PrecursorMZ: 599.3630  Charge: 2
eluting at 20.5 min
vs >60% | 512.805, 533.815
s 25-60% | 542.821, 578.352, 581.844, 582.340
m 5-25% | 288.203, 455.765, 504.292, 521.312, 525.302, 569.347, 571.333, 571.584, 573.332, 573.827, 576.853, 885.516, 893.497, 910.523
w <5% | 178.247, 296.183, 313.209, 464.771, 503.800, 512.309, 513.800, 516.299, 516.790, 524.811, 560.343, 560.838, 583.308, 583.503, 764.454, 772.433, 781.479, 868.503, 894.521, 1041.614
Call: RRLQVQERL [secure]
Modified residues: none
Theoretical neutral mass: 1196.7102 Da
Precursor error: +1.1 ppm
Bonds covered: 6 of 8
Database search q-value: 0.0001
Taxon: Homo sapiens
Measured neutral mass: 1196.711 Da
Order not shown by the fragments: Q4-Q6
Peak labels: {"b8^2": 533.815, "y8^2": 521.312, "b8-NH3^2": 525.302, "b7": 910.523, "y7": 885.516, "b7^2": 455.765, "y2": 288.203, "b7-NH3": 893.497, "b6": 781.479, "b8-H2O^2": 524.811, "b2-NH3": 296.183, "y6": 772.433, "b6-NH3": 764.454, "y8": 1041.614, "y8-H2O^2": 512.309, "b2": 313.209}

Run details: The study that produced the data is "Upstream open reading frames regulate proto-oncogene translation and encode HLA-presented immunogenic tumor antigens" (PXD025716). Sample organism: Homo sapiens. Sample details: material: CD34-enriched hematopoietic progenitor cells from mobilized blood; clinical group: benign (no hematological malignancy); extract: HLA class I peptides (W6/32 immunoaffinity); method: nano-LC-MS/MS, Orbitrap Fusion Lumos, CID, positive. No digest: the peptides were measured without adding a protease. Fragmentation = CID.